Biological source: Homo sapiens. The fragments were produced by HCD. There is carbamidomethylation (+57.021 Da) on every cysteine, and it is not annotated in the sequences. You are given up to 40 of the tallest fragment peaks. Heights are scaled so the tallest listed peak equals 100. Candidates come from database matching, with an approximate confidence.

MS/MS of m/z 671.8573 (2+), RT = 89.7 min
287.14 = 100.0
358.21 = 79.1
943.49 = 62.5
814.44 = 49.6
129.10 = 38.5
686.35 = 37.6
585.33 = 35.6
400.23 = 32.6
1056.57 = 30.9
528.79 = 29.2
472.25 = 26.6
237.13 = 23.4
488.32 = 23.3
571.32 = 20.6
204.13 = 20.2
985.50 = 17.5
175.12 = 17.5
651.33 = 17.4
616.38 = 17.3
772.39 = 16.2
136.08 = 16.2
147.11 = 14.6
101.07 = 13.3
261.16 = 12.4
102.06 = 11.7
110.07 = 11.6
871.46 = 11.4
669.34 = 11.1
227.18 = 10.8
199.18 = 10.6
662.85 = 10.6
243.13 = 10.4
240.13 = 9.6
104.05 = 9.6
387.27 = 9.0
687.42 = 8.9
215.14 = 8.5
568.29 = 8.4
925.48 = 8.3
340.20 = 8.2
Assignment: [Acetyl]-MLLEKDVNPGGK
ID confidence: 99%
Modifications: acetylation on the N-terminus
Elemental formula: C58H99N15O19S
Explained intensity: 79%
Precursor neutral mass: 1341.700 Da
Residues the ladder does not order: none
Interpreted peaks:
147.11: y1
204.13: y2
261.16: y3
358.21: y4
472.25: y5
571.32: y6
686.35: y7
814.44: y8
943.49: y9
1056.57: y10
528.79: y10²⁺
585.33: y11²⁺
287.14: b2
400.23: b3
772.39: b6
871.46: b7
985.50: b8
129.10: y1-H2O
340.20: y4-H2O
925.48: y9-H2O
662.85: precursor-H2O²⁺
199.18: internal LL-CO
215.14: internal LE-CO
227.18: internal LL
243.13: internal LE
102.06: E immonium
104.05: M immonium